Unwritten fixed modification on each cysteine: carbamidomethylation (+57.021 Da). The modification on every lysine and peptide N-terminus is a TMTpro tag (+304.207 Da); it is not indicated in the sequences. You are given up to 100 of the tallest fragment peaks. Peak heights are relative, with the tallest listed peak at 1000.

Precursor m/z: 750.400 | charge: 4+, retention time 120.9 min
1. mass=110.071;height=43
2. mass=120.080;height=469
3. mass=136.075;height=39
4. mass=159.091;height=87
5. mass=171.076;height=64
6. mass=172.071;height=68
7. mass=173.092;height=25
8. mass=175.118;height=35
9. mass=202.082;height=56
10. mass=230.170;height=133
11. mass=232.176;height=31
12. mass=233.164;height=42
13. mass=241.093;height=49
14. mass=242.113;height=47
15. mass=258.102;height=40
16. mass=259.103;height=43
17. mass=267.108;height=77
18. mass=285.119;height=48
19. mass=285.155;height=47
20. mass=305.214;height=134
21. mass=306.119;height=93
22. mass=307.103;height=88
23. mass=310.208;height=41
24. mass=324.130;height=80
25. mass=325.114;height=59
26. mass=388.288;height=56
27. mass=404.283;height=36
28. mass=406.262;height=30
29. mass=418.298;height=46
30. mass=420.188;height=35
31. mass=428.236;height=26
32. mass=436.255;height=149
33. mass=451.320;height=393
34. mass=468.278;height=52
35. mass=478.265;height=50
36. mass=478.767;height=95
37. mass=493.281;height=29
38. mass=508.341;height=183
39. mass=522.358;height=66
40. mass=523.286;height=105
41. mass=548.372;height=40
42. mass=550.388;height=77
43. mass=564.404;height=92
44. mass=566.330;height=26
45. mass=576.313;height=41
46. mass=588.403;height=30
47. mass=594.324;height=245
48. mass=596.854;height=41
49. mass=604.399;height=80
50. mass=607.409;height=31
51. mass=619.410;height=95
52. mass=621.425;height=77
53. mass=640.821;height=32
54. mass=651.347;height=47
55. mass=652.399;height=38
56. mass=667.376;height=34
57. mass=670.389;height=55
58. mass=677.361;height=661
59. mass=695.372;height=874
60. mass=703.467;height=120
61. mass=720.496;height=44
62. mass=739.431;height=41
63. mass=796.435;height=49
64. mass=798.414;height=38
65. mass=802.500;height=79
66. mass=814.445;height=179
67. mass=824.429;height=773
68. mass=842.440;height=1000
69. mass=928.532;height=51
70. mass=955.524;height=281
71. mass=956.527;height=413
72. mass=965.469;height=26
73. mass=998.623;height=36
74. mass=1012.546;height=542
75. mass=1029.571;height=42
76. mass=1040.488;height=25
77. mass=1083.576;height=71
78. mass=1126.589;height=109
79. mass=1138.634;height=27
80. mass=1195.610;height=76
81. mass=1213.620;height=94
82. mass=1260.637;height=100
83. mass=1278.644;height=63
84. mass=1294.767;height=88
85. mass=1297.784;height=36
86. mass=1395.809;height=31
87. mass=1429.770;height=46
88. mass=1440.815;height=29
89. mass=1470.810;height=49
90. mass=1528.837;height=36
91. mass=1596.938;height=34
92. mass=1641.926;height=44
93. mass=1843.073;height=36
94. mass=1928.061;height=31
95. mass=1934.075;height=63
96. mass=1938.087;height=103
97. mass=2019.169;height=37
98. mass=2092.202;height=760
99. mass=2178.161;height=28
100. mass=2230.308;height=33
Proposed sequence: AIVVDPVHGFMYWTDWGTPAK
Certainty: 90%
Other candidates: none close
Modifications: only the fixed ones | Matched intensity: 14% | Bond coverage: 9 of 20 | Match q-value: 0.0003 | Protein match: Low-density lipoprotein receptor (Ldlr, P35951) | Protein positions: 521-541 | Species: Mus musculus | Neutral mass: 2997.571 Da
Annotated peaks: 451.32 y1, 522.36 y2, 619.41 y3, 310.21 y3 2+, 588.40 b3, 802.50 b5, 998.62 b7, 596.85 b9 2+, 670.39 b10 2+, 1470.81 b11, 110.07 imm H, 120.08 imm F, 136.08 imm Y, 159.09 imm W, 305.21 whole tag
Likely also present: VTVVFSTVFKDDDDVVIGK, charge 4, m/z 749.68; its peaks: 508.34 y2, 604.40 b3, 621.43 y3, 703.47 b4, 720.50 y4

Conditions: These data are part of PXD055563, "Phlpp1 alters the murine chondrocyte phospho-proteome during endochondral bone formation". The sample was prepared from Mus musculus. The study asks whether the phosphatases Phlpp1 and Phlpp2 regulate endochondral ossification and how their loss changes chondrocyte signaling. Chondrocytes from wild type, Phlpp1-/-, Phlpp2-/- and Phlpp1/2 double knockout mice were profiled by TMTpro-multiplexed total and phospho-proteomics, alongside transcriptomics. Sample details: material: chondrocytes; extract: total protein (unenriched); fraction: 06. Digest: trypsin. Note that the instrument was Orbitrap Fusion Lumos.